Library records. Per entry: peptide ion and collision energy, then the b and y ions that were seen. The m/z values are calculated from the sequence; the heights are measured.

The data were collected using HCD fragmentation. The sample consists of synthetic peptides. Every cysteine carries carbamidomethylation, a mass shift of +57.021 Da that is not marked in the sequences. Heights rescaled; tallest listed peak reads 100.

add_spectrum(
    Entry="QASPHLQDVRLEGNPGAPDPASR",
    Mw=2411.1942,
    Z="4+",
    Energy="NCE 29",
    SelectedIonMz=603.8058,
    mz_array=np.array([175.119, 200.103, 215.624, 261.127, 262.151, 287.135, 321.664, 333.188, 357.182, 430.241, 434.220, 515.930, 521.247, 545.268, 548.281, 567.289, 631.326, 634.331, 642.321, 677.012, 709.363, 713.358, 716.371, 738.373, 762.052, 762.389, 768.400, 770.379, 773.392, 821.918, 825.913, 850.429, 867.432, 885.948, 889.943, 946.485]),
    intensity_array=np.array([2, 2, 6, 1, 1, 2, 58, 2, 4, 100, 9, 4, 1, 9, 1, 3, 1, 1, 76, 2, 2, 8, 2, 3, 4, 5, 4, 4, 37, 2, 1, 14, 2, 10, 4, 1]),
    annotation=["y1", "b2", "y4^2", "b5^2", "y2", "b3", "y6^2", "y3", "y7^2", "y4", "y9^2", "b14^3", "b5", "y5", "b15^3", "b16^3", "y18^3", "b6", "y6", "y19^3", "y20^3", "y7", "b13^2", "y21^3", "y22^3", "b7", "y15^2", "y8", "b14^2", "b15^2", "y16^2", "b16^2", "y9", "b17^2", "y17^2", "y18^2"]
)

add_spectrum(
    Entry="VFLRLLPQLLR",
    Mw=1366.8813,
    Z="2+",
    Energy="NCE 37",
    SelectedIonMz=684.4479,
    mz_array=np.array([175.119, 247.144, 288.203, 313.703, 315.210, 360.228, 371.752, 401.287, 420.279, 484.308, 504.837, 516.329, 529.346, 540.850, 561.380, 626.398, 629.413, 634.914, 739.482, 742.497, 839.550, 852.567, 967.609, 1080.693, 1193.777]),
    intensity_array=np.array([86, 43, 9, 3, 2, 7, 5, 4, 5, 8, 10, 22, 3, 3, 11, 100, 12, 6, 43, 53, 2, 57, 45, 27, 19]),
    annotation=["y1", "b2", "y2", "y5^2", "b5^2", "b3", "b6^2", "y3", "b7^2", "b8^2", "y8^2", "b4", "y4", "b9^2", "y9^2", "y5", "b5", "y10^2", "y6", "b6", "b7", "y7", "b8", "b9", "b10"]
)

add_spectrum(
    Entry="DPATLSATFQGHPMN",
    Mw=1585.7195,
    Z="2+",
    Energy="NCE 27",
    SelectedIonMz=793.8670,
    mz_array=np.array([133.061, 213.087, 284.124, 361.154, 385.172, 498.256, 555.234, 585.288, 656.325, 683.293, 727.840, 757.373, 830.361, 904.441, 931.409, 1002.446, 1089.478, 1202.562, 1303.610]),
    intensity_array=np.array([54, 36, 61, 39, 73, 25, 25, 26, 10, 17, 20, 14, 27, 9, 51, 49, 100, 37, 23]),
    annotation=["y1", "b2", "b3", "y3", "b4", "b5", "y5", "b6", "b7", "y6", "b14^2", "b8", "y7", "b9", "y8", "y9", "y10", "y11", "y12"]
)

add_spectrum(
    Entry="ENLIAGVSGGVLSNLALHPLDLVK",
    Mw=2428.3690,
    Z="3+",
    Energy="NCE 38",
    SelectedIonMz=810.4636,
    mz_array=np.array([147.113, 244.093, 246.181, 357.177, 359.265, 470.261, 474.292, 541.298, 587.376, 598.320, 660.388, 684.429, 697.388, 716.930, 821.488, 823.485, 867.001, 934.572, 1005.609, 1118.693, 1232.736, 1319.768, 1432.852, 1645.964, 1732.996]),
    intensity_array=np.array([10, 100, 7, 59, 8, 4, 7, 2, 5, 2, 2, 58, 2, 2, 21, 4, 3, 10, 15, 6, 9, 17, 11, 3, 2]),
    annotation=["y1", "b2", "y2", "b3", "y3", "b4", "y4", "b5", "y5", "b6", "y12^2", "y6", "b7", "y13^2", "y7", "y16^2", "y17^2", "y8", "y9", "y10", "y11", "y12", "y13", "y16", "y17"]
)

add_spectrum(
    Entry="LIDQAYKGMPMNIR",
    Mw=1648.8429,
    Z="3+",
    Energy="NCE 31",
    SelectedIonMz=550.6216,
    mz_array=np.array([175.119, 227.175, 288.203, 315.673, 342.202, 402.246, 470.261, 473.752, 533.286, 541.298, 555.283, 590.802, 630.339, 654.831, 712.345, 761.380, 768.887, 818.401, 889.478, 946.496, 1020.518, 1109.559, 1180.597]),
    intensity_array=np.array([5, 18, 2, 13, 2, 3, 1, 9, 7, 3, 8, 11, 49, 11, 100, 4, 26, 39, 6, 16, 3, 7, 3]),
    annotation=["y1", "b2", "y2", "y5^2", "b3", "y3", "b4", "y8^2", "y4", "b5", "y9^2", "y10^2", "y5", "y11^2", "y12^2", "y6", "y13^2", "y7", "b8", "y8", "b9", "y9", "y10"]
)

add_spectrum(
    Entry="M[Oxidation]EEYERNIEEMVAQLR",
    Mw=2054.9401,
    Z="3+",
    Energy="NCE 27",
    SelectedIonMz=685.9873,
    mz_array=np.array([175.119, 277.085, 288.203, 406.128, 416.262, 484.693, 487.299, 541.235, 586.367, 605.756, 670.277, 679.864, 717.408, 735.797, 744.385, 825.917, 846.450, 890.438, 954.960, 968.378, 975.493, 1081.462, 1210.505, 1339.547]),
    intensity_array=np.array([17, 43, 9, 29, 17, 20, 100, 21, 74, 43, 78, 18, 45, 11, 31, 73, 62, 92, 23, 24, 52, 15, 12, 12]),
    annotation=["y1", "b2", "y2", "b3", "y3", "b7^2", "y4", "b8^2", "y5", "b9^2", "b10^2", "y11^2", "y6", "b11^2", "y12^2", "y13^2", "y7", "y14^2", "y15^2", "b7", "y8", "b8", "b9", "b10"]
)

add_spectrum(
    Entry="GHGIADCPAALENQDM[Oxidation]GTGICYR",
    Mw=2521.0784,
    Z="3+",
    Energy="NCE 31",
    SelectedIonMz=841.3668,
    mz_array=np.array([175.119, 195.088, 252.109, 338.182, 356.148, 365.193, 404.674, 436.230, 440.193, 475.711, 498.213, 532.253, 551.257, 596.774, 611.297, 668.318, 711.288, 769.366, 808.341, 826.388, 879.378, 950.415, 973.423, 1063.499, 1088.450, 1192.542, 1216.509, 1306.584, 1330.551, 1459.594]),
    intensity_array=np.array([26, 25, 25, 32, 16, 11, 35, 17, 58, 42, 96, 11, 27, 8, 17, 79, 91, 36, 12, 77, 41, 100, 36, 45, 48, 21, 11, 14, 20, 18]),
    annotation=["y1", "b2", "b3", "y2", "b7^2", "b4", "b8^2", "b5", "b9^2", "b10^2", "y3", "b11^2", "b6", "b12^2", "y4", "y5", "b7", "y6", "b8", "y7", "b9", "b10", "y8", "b11", "y9", "b12", "y10", "b13", "y11", "y12"]
)

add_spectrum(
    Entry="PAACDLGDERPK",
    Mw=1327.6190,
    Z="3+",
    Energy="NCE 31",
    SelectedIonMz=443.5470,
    mz_array=np.array([147.113, 169.097, 240.134, 244.166, 265.158, 322.672, 351.182, 400.165, 400.267, 407.725, 465.238, 515.192, 529.309, 543.238, 545.253, 580.772, 616.290, 644.336, 701.358, 800.324, 814.442, 929.469, 1089.499]),
    intensity_array=np.array([7, 16, 13, 5, 14, 5, 17, 12, 6, 14, 2, 100, 41, 3, 13, 19, 24, 24, 80, 3, 11, 8, 2]),
    annotation=["y1", "b2", "b3", "y2", "y4^2", "y5^2", "y6^2", "b4", "y3", "y7^2", "y8^2", "b5", "y4", "b10^2", "y9^2", "y10^2", "y11^2", "y5", "y6", "b8", "y7", "y8", "y9"]
)

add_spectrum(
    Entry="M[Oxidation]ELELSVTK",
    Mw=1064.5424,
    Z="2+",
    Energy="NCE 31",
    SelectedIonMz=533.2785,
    mz_array=np.array([147.113, 248.160, 277.085, 347.229, 390.169, 434.261, 519.212, 547.345, 632.296, 676.388, 719.328, 789.472, 918.514]),
    intensity_array=np.array([31, 86, 50, 12, 38, 45, 12, 59, 3, 83, 4, 100, 28]),
    annotation=["y1", "y2", "b2", "y3", "b3", "y4", "b4", "y5", "b5", "y6", "b6", "y7", "y8"]
)